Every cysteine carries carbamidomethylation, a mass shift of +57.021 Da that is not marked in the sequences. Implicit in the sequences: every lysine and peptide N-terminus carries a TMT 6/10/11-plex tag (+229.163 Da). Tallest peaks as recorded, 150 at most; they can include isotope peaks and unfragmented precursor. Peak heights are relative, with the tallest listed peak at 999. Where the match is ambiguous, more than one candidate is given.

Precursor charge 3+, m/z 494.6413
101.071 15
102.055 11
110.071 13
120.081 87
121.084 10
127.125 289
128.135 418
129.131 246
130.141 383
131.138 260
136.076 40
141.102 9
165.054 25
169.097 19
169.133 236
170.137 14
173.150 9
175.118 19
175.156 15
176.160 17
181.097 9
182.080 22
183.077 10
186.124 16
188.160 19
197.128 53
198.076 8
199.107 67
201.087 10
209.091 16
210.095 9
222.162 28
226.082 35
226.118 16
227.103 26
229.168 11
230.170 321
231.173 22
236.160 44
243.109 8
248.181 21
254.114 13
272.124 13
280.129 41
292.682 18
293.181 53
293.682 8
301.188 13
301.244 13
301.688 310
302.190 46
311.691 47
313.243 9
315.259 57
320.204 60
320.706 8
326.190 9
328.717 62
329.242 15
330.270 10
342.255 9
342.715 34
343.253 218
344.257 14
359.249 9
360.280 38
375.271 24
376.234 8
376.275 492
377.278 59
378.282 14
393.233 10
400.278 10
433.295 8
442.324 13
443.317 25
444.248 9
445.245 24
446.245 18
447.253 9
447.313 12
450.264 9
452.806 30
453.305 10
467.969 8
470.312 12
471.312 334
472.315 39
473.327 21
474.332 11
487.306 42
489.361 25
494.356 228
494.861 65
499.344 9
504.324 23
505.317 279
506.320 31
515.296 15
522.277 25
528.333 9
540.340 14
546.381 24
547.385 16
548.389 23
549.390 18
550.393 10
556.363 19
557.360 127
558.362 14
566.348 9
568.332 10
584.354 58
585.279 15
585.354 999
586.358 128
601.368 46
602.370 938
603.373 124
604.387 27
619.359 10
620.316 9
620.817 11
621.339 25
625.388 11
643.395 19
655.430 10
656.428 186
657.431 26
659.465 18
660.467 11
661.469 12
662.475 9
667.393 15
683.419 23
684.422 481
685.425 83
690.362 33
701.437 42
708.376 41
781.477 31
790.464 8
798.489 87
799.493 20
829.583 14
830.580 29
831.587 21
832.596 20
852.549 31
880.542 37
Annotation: 376.275 y1 +K, 505.317 y2 +E, 602.370 y3 +P, 301.688 y3²⁺, 701.437 y4 +V, 798.489 y5 +P, 343.253 b1 +L, 471.312 b2 +Q, 585.354 b3 +N, 684.422 b4 +V, 781.477 b5 +P, 880.542 b6 +V, 359.249 y1-NH3, 487.306 y2-H2O, 584.354 y3-H2O, 292.682 y3-H2O²⁺, 568.332 b3-NH3, 667.393 b4-NH3, 315.259 a1, 443.317 a2, 557.360 a3, 656.428 a4, 852.549 a6, 169.133 internal VP-CO, 197.128 internal VP, 199.107 internal PE-CO, 209.091 internal PE-H2O, 227.103 internal PE, 243.109 internal QN, 101.071 imm(Q), 102.055 imm(E), 230.170 tag ion, 127.125 reporter, 128.135 reporter, 129.131 reporter, 130.141 reporter, 131.138 reporter, 170.137 internal VP-CO+i, 231.173 tag ion+i, 302.190 y3²⁺+i, 344.257 b1+i, 377.278 y1+i, 378.282 y1+2i, 472.315 b2+i, 506.320 y2+i, 558.362 a3+i, 586.358 b3+i, 603.373 y3+i, 657.431 a4+i, 685.425 b4+i, 799.493 y5+i
Potential peptides: {"LQNVPVPEK": 0.99}
Modifications: only the fixed ones
Elemental formula: C62[13C]8H118N14[15N]2O18
Calculated mass: 1480.9019 Da
Precursor error: +0.1 ppm
Explained intensity: 78%
Bonds covered: 8 of 8
Protein: Transforming acidic coiled-coil-containing protein C-terminal domain-containing protein (RCJMB04_5e11, Q5ZLP9)
Protein's organism: Gallus gallus
Order not shown by the fragments: none
Likely also present: VLGGSFADQK, 3+, precursor 493.96. Ions: 442.324 b2, 499.344 b3, 556.363 b4, 619.359 y3, 643.395 b5, 790.464 b6

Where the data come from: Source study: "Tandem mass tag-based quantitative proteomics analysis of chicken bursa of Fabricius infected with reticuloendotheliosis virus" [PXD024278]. organism=Gallus gallus. Conditions of this sample: strain: specific-pathogen-free chicken; material: bursa of Fabricius; fraction: 5. Digestion enzyme: trypsin. Acquired on Q Exactive Plus with HCD.